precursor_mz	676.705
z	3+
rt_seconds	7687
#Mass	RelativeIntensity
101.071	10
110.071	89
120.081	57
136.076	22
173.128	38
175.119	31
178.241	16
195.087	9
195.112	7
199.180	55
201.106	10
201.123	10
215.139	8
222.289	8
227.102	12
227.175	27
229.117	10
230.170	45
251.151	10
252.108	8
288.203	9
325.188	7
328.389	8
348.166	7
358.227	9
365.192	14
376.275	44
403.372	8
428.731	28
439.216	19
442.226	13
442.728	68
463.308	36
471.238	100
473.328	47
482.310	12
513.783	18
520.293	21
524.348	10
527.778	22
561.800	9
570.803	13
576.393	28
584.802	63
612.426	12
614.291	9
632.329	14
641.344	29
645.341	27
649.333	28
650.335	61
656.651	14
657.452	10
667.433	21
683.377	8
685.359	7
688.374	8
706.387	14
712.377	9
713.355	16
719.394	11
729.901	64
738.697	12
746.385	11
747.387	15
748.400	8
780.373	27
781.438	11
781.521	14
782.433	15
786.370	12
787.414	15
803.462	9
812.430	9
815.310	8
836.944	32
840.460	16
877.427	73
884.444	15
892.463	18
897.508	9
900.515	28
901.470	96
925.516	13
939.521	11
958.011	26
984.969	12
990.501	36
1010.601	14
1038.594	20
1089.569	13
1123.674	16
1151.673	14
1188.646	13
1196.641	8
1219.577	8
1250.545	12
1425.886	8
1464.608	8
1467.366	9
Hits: {"LLEVDNRVVLPMEMTIR": "99%"}
Mods: none | Elemental formula: C88H154N24O26S2 | Share of listed intensity explained: 32% | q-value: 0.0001 | Order taken from the database: N6-R7, M14-T15
Identified fragments:
| m/z | ion |
|---|---|
| 175.119 | y1 |
| 199.180 | a2 |
| 227.175 | b2 |
| 288.203 | y2 |
| 439.216 | y7^2 |
| 520.293 | y4 |
| 649.333 | y5 |
| 729.901 | y12^2 |
| 780.373 | y6 |
| 787.414 | y13^2 |
| 836.944 | y14^2 |
| 840.460 | b7 |
| 877.427 | y7 |
| 892.463 | y15-H2O^2 |
| 901.470 | y15^2 |
| 939.521 | b8 |
| 958.011 | y16^2 |
| 990.501 | y8 |
| 1010.601 | a9 |
| 1038.594 | b9 |
| 1089.569 | y9 |
| 1151.673 | b10 |
| 1188.646 | y10 |

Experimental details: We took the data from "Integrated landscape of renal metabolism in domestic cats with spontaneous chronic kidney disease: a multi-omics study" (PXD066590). Organism of origin: Felis catus. Sample details: material: kidney medulla. The peptides result from digestion with trypsin. The experiment used Orbitrap Fusion Lumos as its mass spectrometer.